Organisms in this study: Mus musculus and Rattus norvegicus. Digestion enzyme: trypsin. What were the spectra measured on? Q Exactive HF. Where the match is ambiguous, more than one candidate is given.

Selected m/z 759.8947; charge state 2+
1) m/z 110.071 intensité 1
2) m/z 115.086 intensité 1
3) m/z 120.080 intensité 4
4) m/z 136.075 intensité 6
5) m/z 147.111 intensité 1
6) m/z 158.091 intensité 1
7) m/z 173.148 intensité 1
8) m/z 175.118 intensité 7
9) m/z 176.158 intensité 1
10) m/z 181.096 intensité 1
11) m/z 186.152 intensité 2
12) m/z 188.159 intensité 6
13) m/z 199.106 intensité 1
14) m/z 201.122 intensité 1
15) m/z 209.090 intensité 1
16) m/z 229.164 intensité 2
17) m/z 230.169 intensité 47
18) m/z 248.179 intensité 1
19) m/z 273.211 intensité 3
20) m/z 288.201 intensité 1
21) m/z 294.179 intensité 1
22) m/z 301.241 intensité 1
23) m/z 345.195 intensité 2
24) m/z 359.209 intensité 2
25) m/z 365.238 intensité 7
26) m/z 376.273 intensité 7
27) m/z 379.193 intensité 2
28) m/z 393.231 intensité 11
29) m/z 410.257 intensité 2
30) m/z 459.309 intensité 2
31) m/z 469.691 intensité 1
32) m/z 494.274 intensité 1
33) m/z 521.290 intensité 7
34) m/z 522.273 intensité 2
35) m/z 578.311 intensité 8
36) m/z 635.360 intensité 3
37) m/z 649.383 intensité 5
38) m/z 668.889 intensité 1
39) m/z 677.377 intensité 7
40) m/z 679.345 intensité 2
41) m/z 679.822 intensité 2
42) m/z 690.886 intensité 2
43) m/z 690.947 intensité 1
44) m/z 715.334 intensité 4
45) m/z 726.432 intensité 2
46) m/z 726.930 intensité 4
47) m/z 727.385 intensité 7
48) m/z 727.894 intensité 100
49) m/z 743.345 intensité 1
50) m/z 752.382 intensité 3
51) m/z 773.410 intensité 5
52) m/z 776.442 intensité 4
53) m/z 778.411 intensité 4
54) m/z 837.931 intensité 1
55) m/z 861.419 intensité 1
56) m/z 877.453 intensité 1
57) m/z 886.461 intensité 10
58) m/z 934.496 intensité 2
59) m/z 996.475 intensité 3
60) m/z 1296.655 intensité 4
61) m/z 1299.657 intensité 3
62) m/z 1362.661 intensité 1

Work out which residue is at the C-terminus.
K, that is, lysine.

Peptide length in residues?
It has 9 residues.

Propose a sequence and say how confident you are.
[+229.1629]-YQGVVC[+45.9877]AM[+15.9949]K[+229.1629]
Assignment confidence: 0.99

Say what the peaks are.
136.075: imm Y
230.169: tag ion
365.238: a1
376.273: y1
393.231: b1
459.309: y2-CH4SO
521.290: b2
578.311: b3
649.383: a4
677.377: b4
679.345: y4-CH4SO
727.894: precursor-CH4SO^2
743.345: y4
776.442: b5
778.411: y5-CH4SO
934.496: y7-CH4SO
996.475: b7

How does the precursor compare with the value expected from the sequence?
Against the calculated m/z of 759.8978, the error is -4.1 ppm.

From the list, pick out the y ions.
y1 and y4.

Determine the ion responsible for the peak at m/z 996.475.
m/z 996.475: b7, the first 7 residues (YQGVVCA), charge 1+.